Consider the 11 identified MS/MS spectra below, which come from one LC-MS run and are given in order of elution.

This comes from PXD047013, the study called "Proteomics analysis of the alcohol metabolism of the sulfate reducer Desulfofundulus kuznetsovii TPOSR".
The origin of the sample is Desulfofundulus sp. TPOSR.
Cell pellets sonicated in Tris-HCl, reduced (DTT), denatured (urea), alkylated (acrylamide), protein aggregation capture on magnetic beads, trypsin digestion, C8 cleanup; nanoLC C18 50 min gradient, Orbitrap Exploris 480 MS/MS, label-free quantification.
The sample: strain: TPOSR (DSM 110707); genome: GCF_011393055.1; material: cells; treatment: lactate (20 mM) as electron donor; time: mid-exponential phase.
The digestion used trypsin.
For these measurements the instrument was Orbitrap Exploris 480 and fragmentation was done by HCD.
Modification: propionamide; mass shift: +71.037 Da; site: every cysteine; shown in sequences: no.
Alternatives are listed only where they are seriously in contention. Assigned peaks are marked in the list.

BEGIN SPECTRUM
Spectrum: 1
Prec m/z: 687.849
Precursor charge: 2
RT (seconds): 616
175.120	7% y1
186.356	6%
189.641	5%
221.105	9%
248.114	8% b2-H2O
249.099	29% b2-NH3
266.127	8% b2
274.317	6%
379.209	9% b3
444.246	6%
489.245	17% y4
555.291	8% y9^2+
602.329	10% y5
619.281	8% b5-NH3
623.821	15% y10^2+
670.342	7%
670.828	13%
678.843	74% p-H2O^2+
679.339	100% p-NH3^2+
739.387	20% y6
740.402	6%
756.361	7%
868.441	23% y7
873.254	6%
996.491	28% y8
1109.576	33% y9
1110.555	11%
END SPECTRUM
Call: QHIQEHLANER
Probability correct: 0.99
Alternative assignments: -
Calculated monoisotopic mass: 1373.6800 Da
Matched intensity: 83%
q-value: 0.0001

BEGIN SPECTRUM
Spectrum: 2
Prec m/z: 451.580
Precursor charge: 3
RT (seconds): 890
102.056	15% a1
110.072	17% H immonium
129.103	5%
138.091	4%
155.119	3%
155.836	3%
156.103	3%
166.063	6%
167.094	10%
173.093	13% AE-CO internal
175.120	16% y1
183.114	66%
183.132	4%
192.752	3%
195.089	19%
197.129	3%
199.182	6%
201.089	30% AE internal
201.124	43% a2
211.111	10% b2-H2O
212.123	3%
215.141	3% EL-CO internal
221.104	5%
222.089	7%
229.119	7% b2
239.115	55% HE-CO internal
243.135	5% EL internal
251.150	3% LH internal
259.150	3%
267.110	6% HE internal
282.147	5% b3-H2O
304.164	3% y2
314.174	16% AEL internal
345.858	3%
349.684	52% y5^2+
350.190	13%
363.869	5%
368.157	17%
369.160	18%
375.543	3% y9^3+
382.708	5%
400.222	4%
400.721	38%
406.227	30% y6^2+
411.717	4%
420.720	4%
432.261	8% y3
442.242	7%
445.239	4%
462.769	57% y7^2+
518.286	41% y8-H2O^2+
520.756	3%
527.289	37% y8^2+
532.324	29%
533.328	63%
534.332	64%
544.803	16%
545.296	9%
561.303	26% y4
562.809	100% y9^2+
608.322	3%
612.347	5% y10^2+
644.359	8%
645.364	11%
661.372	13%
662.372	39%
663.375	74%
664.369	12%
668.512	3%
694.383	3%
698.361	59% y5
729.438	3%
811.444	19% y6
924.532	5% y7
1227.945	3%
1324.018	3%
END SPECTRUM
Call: EVAELLHEKER
Probability correct: 0.99
Alternative assignments: -
Calculated monoisotopic mass: 1351.7096 Da
Matched intensity: 52%
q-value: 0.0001

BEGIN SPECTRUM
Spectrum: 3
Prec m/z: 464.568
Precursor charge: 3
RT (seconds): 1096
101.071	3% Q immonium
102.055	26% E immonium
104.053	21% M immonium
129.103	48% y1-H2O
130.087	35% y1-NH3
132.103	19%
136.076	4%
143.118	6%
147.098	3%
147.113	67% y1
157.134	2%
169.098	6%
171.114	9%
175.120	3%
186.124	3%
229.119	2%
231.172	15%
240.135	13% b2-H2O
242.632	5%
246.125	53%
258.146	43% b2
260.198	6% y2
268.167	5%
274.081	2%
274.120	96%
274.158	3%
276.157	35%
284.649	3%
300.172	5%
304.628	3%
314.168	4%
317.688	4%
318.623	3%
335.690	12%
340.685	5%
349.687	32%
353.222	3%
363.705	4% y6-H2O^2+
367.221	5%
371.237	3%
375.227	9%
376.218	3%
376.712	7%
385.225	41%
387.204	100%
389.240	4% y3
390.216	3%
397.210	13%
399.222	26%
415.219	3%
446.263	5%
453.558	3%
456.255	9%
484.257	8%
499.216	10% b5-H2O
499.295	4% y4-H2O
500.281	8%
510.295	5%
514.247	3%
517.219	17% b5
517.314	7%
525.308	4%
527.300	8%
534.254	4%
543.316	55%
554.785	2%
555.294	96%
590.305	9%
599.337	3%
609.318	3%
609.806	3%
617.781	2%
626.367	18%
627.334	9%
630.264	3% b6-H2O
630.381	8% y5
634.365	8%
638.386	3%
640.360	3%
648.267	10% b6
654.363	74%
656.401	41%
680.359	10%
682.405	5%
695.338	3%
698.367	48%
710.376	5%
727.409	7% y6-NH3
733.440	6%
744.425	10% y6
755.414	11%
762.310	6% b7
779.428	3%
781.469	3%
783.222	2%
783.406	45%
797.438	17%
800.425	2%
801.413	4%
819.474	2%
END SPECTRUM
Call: KEDGSMNLQEIK
Probability correct: 0.99
Alternative assignments: -
Calculated monoisotopic mass: 1390.6762 Da
Matched intensity: 24%
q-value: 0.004

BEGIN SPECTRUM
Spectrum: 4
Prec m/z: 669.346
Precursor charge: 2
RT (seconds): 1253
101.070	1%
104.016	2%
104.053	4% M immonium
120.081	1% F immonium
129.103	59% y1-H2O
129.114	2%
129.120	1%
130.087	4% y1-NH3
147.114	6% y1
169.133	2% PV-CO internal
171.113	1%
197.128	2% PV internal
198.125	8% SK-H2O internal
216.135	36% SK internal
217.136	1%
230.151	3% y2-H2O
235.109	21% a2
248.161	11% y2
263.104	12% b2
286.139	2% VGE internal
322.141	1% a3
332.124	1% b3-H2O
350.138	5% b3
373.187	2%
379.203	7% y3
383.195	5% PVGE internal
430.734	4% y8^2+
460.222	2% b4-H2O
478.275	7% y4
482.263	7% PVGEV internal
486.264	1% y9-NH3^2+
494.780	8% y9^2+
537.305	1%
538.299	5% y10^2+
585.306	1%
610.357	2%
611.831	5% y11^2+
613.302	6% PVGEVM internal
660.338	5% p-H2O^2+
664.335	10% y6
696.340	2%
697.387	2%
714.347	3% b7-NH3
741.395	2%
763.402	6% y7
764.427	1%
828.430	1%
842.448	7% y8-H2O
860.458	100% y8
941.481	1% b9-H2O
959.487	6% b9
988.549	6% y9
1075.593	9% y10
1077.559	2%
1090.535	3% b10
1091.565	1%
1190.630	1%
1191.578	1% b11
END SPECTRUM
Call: DFSKPVGEVMTK
Probability correct: 0.99
Alternative assignments: -
Calculated monoisotopic mass: 1336.6697 Da
Matched intensity: 94%
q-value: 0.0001

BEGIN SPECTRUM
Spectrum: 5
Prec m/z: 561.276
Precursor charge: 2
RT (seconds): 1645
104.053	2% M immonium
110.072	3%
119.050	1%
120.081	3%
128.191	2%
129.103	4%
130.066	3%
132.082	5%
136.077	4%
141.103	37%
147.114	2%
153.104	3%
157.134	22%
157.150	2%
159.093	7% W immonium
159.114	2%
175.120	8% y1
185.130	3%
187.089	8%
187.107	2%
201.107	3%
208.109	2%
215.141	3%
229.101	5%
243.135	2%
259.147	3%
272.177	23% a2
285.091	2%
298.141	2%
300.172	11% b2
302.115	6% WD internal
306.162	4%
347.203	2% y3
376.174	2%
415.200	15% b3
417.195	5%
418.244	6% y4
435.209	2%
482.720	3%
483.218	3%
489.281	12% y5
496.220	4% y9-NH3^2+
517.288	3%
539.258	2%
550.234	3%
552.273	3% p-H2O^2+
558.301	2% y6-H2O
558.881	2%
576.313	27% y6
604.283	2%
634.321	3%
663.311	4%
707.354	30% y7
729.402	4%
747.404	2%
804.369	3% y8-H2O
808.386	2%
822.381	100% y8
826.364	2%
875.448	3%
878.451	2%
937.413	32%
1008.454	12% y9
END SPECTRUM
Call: LWDMSAAATR
Probability correct: 0.99
Alternative assignments: -
Calculated monoisotopic mass: 1120.5335 Da
Matched intensity: 56%
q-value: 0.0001

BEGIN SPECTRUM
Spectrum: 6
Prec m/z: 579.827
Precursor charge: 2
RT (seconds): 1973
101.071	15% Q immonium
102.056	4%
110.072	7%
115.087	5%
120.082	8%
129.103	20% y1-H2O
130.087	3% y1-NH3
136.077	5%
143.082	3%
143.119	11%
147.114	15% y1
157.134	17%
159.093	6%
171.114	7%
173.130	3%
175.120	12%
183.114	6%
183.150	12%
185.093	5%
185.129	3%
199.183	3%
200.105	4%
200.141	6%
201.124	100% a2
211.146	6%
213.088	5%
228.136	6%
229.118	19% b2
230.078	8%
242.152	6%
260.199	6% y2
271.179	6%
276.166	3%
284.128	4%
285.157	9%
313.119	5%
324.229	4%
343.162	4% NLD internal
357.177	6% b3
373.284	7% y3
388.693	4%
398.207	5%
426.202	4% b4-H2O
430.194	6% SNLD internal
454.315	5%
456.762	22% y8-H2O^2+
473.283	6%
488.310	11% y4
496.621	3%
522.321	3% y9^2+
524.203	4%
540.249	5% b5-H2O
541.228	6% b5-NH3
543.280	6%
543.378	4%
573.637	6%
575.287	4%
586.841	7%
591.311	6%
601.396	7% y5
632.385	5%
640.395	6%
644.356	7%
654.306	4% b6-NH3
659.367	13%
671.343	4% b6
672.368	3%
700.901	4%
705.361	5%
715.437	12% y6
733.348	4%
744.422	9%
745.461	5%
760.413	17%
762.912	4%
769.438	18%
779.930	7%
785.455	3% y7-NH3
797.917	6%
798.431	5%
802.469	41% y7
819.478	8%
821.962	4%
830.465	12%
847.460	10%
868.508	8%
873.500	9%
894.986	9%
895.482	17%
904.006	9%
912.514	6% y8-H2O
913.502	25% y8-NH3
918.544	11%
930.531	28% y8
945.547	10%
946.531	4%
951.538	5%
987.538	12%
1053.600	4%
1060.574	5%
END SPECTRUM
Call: DIQSNLDLLK
Probability correct: 0.99
Alternative assignments: -
Calculated monoisotopic mass: 1157.6292 Da
Matched intensity: 43%
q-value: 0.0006

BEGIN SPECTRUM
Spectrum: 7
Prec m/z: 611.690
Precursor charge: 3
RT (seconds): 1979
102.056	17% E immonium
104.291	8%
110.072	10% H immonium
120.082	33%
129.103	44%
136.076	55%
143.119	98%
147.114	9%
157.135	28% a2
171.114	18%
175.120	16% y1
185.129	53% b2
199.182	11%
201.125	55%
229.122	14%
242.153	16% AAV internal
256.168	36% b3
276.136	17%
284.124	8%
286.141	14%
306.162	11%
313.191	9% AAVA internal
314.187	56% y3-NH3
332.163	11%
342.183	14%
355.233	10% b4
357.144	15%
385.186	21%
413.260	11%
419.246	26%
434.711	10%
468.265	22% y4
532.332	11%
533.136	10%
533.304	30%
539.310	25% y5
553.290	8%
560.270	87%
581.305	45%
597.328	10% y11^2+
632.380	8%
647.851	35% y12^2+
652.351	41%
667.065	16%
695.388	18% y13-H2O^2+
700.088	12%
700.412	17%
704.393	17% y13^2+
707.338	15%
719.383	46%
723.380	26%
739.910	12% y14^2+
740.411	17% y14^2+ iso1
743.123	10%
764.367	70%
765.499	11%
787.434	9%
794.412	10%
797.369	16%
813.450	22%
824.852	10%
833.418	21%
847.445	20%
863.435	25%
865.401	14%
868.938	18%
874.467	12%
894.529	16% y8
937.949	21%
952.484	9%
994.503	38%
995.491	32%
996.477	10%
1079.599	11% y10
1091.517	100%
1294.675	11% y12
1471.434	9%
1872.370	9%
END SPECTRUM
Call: LAAVAITNGQEILAHVGR
Probability correct: 0.90
Alternative assignments: -
Calculated monoisotopic mass: 1832.0268 Da
Matched intensity: 25%
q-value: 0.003

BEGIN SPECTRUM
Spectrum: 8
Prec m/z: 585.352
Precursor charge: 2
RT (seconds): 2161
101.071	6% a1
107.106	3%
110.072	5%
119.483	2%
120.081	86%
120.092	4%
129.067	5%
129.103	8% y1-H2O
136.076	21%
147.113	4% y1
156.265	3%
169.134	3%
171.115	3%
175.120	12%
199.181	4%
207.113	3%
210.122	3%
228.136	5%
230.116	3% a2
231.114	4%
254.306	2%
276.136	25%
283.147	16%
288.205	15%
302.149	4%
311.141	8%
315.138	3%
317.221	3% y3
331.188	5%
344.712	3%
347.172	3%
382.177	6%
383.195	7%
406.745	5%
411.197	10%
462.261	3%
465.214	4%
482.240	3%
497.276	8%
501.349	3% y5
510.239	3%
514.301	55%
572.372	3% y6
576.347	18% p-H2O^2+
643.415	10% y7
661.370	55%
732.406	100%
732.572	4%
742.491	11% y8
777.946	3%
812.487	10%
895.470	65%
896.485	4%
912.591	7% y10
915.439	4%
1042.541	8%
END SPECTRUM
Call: QEGIVAAALGLK
Probability correct: 0.90
Alternative assignments: -
Calculated monoisotopic mass: 1168.6816 Da
Matched intensity: 11%
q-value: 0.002
Likely also present: GAFYAFPEIR, 2+, precursor 585.80. Ions: b2 129.067, y1 175.120, b3 276.136, y2 288.205, b5 510.239, y4 514.301, y5 661.370, y6 732.406, y7 895.470, y8 1042.541

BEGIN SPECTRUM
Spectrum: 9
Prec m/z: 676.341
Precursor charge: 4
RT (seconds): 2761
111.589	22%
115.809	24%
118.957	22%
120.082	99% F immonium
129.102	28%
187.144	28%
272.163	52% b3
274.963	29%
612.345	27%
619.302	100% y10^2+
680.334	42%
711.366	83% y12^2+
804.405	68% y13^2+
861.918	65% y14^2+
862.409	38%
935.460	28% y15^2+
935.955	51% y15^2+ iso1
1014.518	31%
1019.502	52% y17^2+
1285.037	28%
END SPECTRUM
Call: TGLVFFPAFDWAISPTHPEREER
Probability correct: 0.90
Alternative assignments: -
Calculated monoisotopic mass: 2701.3289 Da
Matched intensity: 65%
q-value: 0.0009

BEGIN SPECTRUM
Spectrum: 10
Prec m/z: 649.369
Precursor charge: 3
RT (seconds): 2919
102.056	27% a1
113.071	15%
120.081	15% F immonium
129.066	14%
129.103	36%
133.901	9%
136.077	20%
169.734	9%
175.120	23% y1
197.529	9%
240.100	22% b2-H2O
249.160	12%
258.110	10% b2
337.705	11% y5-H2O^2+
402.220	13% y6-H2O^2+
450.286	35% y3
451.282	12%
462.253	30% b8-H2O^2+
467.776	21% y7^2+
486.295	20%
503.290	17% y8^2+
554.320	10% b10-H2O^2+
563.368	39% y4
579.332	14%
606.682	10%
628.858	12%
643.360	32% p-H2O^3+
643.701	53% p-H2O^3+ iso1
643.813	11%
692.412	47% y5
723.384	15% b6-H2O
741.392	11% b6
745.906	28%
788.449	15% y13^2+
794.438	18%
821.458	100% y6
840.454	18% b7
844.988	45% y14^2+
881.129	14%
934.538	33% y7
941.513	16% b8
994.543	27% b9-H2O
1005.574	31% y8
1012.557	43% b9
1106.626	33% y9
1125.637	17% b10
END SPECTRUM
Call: EQIDRVVTALEEIFKR
Probability correct: 0.90
Alternative assignments: -
Calculated monoisotopic mass: 1945.0633 Da
Matched intensity: 76%
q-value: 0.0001

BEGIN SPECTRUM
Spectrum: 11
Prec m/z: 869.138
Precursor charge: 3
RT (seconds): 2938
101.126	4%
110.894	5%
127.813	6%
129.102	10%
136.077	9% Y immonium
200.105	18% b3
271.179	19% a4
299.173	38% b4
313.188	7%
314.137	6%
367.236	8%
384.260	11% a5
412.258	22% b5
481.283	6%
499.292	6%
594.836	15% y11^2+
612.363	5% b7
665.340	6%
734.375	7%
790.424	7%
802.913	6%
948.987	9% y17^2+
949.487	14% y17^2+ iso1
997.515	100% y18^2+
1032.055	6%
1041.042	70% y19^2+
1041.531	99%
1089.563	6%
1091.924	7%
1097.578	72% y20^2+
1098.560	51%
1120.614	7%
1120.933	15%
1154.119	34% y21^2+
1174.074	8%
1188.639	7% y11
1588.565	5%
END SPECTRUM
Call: AGAVILSPGFELFDAAVRPELGYGR
Probability correct: 0.90
Alternative assignments: -
Calculated monoisotopic mass: 2604.3700 Da
Matched intensity: 60%
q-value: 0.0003